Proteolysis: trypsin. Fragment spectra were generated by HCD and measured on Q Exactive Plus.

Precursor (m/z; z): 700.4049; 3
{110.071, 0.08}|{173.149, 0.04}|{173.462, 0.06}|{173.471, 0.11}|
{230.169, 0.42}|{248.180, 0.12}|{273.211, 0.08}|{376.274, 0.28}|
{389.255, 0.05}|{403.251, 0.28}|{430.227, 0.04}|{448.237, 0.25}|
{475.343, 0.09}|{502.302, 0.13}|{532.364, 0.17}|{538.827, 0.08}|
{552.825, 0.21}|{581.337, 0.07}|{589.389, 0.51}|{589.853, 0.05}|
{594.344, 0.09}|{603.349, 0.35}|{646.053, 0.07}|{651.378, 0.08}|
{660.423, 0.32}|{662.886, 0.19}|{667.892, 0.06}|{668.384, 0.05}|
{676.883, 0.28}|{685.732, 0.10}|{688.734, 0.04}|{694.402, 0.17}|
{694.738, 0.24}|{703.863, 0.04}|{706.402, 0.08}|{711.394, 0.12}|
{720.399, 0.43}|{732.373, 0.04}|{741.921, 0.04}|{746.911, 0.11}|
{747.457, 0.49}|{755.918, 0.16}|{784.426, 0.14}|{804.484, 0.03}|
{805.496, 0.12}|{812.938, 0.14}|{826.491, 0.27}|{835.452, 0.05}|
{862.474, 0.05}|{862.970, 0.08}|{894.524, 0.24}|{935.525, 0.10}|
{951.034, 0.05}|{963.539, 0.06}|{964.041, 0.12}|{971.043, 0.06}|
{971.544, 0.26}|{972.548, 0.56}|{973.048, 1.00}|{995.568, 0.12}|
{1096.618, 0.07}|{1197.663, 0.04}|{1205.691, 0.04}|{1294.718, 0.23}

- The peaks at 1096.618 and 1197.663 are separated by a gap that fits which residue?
  Peak-to-peak difference 101.045; matches threonine (T), residue mass 101.048.

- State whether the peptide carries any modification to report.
  Affirmative: a TMT 6/10/11-plex tag on the N-terminus, dioxidation on W1, a TMT 6/10/11-plex tag on K2 and a TMT 6/10/11-plex tag on K13.

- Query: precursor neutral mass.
  2098.193 Da, the result of (m/z minus 1.00728) times 3.

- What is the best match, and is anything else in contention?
  [TMT6plex]-W[Dioxidation]K[TMT6plex]PTTTFSAGGVK[TMT6plex] (90%)

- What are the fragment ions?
  m/z 589.389: y4
m/z 747.457: y6
m/z 720.399: b8++
m/z 230.169: tag ion
m/z 603.349: b6++
m/z 660.423: y5
m/z 676.883: b7++
m/z 403.251: b2++
m/z 376.274: y1
m/z 826.491: y12++
m/z 448.237: b1
m/z 894.524: y7
m/z 694.738: precursor-NH3+++
m/z 1294.718: y11
m/z 552.825: b5++
m/z 532.364: y3
m/z 694.402: precursor-H2O+++
m/z 755.918: b9++
m/z 812.938: b11++
m/z 784.426: b10++
m/z 502.302: b4++
m/z 995.568: y8
m/z 711.394: b8-H2O++
m/z 805.496: b2
m/z 746.911: b9-H2O++
m/z 594.344: b6-H2O++
m/z 475.343: y2
m/z 862.970: b12++ 13C
m/z 1096.618: y9
m/z 862.474: b12++
m/z 1197.663: y10
m/z 1205.691: b6

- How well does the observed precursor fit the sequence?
  Theoretical m/z = 700.4083, thus error = -4.9 ppm.

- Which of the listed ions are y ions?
  y1, y2, y3, y4, y5, y6, y7, y8, y9, y10, y11 and y12.